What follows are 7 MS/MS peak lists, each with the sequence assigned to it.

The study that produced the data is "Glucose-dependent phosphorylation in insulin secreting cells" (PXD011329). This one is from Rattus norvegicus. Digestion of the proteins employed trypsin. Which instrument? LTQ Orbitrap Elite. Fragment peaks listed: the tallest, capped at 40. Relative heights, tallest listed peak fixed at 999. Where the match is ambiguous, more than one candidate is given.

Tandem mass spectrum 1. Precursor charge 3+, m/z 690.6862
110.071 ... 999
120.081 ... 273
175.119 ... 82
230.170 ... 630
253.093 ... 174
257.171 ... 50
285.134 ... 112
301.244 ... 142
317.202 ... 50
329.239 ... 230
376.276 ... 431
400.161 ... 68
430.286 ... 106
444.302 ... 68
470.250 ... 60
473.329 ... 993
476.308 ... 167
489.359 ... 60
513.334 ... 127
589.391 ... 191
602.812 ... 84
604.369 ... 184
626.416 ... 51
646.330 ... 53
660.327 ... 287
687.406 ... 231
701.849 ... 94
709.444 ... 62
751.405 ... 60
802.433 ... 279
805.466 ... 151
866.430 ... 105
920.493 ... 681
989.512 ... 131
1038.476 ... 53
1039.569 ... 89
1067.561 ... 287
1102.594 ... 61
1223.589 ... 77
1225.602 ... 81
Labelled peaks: 110.071 is imm(H), 120.081 is imm(F), 230.170 is intact tag, 253.093 is internal HD, 285.134 is internal FH, 301.244 is a1, 329.239 is b1, 376.276 is y1, 400.161 is internal DFH, 473.329 is y2, 476.308 is b2, 589.391 is b3, 602.812 is b8^2+, 604.369 is y3, 660.327 is b9^2+, 687.406 is y4-CH4SO, 751.405 is y4, 802.433 is y5-CH4SO, 805.466 is b5, 866.430 is y5, 920.493 is b6, 1039.569 is a7, 1067.561 is b7
Shortlist:
#1 (+229.16)-VFITDDFHDM(+15.99)MPK(+229.16) (0.98)
Modifications: a TMT 6/10/11-plex tag on the N-terminus, oxidation on M10 and a TMT 6/10/11-plex tag on K13
Chemical formula: C88[13C]8H146N18[15N]2O26S2
Monoisotopic mass: 2069.0368 Da
Share of listed intensity explained: 84%
Stretches of unproven order: T4-D5

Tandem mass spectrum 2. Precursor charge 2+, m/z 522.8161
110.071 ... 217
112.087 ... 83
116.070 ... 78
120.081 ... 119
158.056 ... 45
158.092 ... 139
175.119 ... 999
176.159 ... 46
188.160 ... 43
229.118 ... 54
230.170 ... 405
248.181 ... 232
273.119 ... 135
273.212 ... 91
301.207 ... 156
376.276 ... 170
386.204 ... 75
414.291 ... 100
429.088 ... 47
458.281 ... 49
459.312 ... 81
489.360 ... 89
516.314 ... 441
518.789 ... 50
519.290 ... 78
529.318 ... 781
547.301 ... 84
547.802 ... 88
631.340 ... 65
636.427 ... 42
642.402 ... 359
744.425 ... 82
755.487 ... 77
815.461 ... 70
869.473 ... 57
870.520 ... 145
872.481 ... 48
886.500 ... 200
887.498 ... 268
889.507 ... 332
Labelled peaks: 112.087 is imm(R-NH3), 158.092 is y1-NH3, 175.119 is y1, 229.118 is internal LD, 230.170 is intact tag, 273.119 is y2-NH3, 273.212 is a1, 301.207 is b1, 386.204 is y3-NH3, 414.291 is b2, 516.314 is y4, 529.318 is b3, 631.340 is y5, 642.402 is b4, 744.425 is y6, 755.487 is b5, 870.520 is b6
Shortlist:
#1 (+229.16)-ALDLLDR (0.98)
Modifications: a TMT 6/10/11-plex tag on the N-terminus
Chemical formula: C43[13C]4H82N11[15N]O14
Monoisotopic mass: 1043.6178 Da
Share of listed intensity explained: 62%
Stretches of unproven order: none

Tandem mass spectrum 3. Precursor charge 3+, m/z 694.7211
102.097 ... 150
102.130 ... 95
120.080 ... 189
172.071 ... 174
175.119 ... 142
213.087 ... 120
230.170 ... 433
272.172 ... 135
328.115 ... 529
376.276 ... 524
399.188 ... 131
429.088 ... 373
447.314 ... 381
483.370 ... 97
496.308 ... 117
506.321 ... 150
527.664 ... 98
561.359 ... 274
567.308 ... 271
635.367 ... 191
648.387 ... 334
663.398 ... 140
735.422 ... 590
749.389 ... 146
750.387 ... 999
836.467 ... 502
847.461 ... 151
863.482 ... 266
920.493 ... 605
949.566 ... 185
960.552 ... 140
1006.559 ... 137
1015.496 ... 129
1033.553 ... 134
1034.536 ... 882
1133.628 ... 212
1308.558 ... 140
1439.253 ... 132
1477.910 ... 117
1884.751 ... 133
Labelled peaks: 172.071 is internal GN, 230.170 is intact tag, 376.276 is y1, 447.314 is y2, 506.321 is b2, 561.359 is y3, 635.367 is b3, 648.387 is y4, 735.422 is y5, 750.387 is b4, 836.467 is y6, 863.482 is b5, 920.493 is b6, 949.566 is y7, 1034.536 is b7
Shortlist:
#1 (+229.16)-YLEDLGNVLTSSNAK(+229.16) (0.99)
Modifications: a TMT 6/10/11-plex tag on the N-terminus and a TMT 6/10/11-plex tag on K15
Chemical formula: C86[13C]8H154N20[15N]2O30
Monoisotopic mass: 2081.1410 Da
Share of listed intensity explained: 61%
Stretches of unproven order: Y1-L2

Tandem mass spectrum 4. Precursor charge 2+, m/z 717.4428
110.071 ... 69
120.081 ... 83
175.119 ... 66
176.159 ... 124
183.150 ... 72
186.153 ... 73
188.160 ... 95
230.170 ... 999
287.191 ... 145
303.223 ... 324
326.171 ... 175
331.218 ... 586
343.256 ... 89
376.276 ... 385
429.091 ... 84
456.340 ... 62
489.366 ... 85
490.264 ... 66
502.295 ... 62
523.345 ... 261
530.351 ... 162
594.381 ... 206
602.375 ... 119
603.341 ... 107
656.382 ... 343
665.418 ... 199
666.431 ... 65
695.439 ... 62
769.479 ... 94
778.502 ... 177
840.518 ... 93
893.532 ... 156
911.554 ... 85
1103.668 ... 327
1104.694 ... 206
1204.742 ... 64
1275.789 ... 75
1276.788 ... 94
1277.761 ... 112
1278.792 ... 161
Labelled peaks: 120.081 is imm(F), 230.170 is intact tag, 303.223 is a1, 326.171 is internal PLD, 331.218 is b1, 376.276 is y1, 523.345 is y2, 594.381 is y3, 656.382 is b4, 665.418 is y4, 778.502 is y5, 893.532 is y6, 1103.668 is y8
Shortlist:
#1 (+229.16)-TPLDLAAFK(+229.16) (0.99)
Modifications: a TMT 6/10/11-plex tag on the N-terminus and a TMT 6/10/11-plex tag on K9
Chemical formula: C62[13C]8H114N12[15N]2O17
Monoisotopic mass: 1432.8695 Da
Share of listed intensity explained: 62%
Stretches of unproven order: P2-L3

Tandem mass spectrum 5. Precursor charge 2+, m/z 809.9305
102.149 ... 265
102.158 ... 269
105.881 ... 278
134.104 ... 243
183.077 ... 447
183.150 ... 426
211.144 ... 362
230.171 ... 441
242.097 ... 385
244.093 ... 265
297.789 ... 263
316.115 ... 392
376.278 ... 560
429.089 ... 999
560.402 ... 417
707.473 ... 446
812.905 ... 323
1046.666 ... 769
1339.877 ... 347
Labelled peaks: 183.077 is b2-H2O, 230.171 is intact tag, 316.115 is b3, 376.278 is y1, 560.402 is y3, 707.473 is y4, 1046.666 is y7
Shortlist:
#1 (+42.01)-SADQEPLEFLAK(+229.16) (0.90)
Modifications: acetylation on the N-terminus and a TMT 6/10/11-plex tag on K12
Chemical formula: C70[13C]4H116N15[15N]O24
Monoisotopic mass: 1617.8453 Da
Share of listed intensity explained: 44%
Stretches of unproven order: S1-D3, Q4-E5, P6-E8, L10-A11

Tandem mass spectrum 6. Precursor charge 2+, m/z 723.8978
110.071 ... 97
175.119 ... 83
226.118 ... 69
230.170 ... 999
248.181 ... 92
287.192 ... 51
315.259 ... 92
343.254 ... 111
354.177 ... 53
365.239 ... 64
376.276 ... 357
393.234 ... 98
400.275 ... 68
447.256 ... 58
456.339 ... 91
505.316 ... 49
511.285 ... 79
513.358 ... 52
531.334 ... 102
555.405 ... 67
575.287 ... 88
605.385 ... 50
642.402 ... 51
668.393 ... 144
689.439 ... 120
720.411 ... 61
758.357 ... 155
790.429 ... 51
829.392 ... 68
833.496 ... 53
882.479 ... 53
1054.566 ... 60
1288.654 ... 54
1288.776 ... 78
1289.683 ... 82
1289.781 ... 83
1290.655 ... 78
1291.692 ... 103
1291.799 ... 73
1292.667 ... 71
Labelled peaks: 230.170 is intact tag, 365.239 is a1, 376.276 is y1, 393.234 is b1, 505.316 is y2, 689.439 is y4, 758.357 is b4, 829.392 is b5, 1054.566 is y7
Shortlist:
#1 (+229.16)-YSYDALEK(+229.16) (0.99)
Modifications: a TMT 6/10/11-plex tag on the N-terminus and a TMT 6/10/11-plex tag on K8
Chemical formula: C61[13C]8H105N11[15N]2O20
Monoisotopic mass: 1445.7808 Da
Share of listed intensity explained: 46%
Stretches of unproven order: S2-D4

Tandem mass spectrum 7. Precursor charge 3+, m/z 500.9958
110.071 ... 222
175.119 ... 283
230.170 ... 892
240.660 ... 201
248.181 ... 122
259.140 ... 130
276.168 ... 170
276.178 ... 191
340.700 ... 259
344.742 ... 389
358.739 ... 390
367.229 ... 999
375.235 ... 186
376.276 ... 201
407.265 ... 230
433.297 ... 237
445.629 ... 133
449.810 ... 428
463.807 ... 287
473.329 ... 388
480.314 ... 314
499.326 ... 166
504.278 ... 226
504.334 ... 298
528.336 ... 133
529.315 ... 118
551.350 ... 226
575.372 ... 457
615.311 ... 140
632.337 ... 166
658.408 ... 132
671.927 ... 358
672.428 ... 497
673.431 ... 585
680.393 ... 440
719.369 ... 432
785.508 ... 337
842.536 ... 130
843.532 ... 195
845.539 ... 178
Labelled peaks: 230.170 is intact tag, 358.739 is b2^2+, 376.276 is y1, 407.265 is b3^2+, 433.297 is y2, 463.807 is b4^2+, 499.326 is b5^2+, 504.334 is y3, 575.372 is y4, 785.508 is y6
Shortlist:
#1 (+229.16)-K(+229.16)EPIAAGK(+229.16) (0.99)
Modifications: a TMT 6/10/11-plex tag on the N-terminus, a TMT 6/10/11-plex tag on K1 and a TMT 6/10/11-plex tag on K8
Chemical formula: C60[13C]12H124N13[15N]3O17
Monoisotopic mass: 1499.9644 Da
Share of listed intensity explained: 29%
Stretches of unproven order: K1-E2